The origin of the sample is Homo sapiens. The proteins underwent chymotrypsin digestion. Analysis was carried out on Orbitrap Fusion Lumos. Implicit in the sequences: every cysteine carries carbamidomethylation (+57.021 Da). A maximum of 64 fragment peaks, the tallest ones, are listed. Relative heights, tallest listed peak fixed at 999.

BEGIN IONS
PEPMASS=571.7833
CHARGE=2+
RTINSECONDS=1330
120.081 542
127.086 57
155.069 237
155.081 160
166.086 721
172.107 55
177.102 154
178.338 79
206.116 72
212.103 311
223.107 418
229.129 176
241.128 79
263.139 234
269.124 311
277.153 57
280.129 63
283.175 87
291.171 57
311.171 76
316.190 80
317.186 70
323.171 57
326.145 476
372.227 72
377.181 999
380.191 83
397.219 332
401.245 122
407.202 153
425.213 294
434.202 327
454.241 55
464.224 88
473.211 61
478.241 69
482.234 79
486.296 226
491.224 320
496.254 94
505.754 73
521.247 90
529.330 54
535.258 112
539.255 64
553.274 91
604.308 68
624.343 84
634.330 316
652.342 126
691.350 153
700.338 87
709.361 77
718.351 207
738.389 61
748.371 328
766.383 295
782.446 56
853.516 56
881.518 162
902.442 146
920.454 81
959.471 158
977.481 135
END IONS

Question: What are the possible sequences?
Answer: GGPGGVGGLGGPGGF 0.99

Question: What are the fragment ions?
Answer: y1 166.086, y2 223.107, y3 280.129, y4 377.181, y5 434.202, y6 491.224, y7 604.308, y9 718.351, b3 212.103, b4 269.124, b5 326.145, b6 425.213, b7 482.234, b8 539.255, b9 652.342, b10 709.361, b11 766.383, b13 920.454, b14 977.481, b6-H2O 407.202, b7-H2O 464.224, b8-H2O 521.247, b9-H2O 634.330, b10-H2O 691.350, b11-H2O 748.371, b13-H2O 902.442, b14-H2O 959.471, a4 241.128, a6 397.219, a7 454.241, a9 624.343, a11 738.389, int. GP-CO 127.086, int. GP 155.081, int. PGGV 311.171, imm F 120.081

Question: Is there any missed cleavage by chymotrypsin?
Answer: 1, namely after L9.

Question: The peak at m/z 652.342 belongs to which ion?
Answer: m/z 652.342 is due to b9, that is, the first 9 residues (GGPGGVGGL), charge 1+.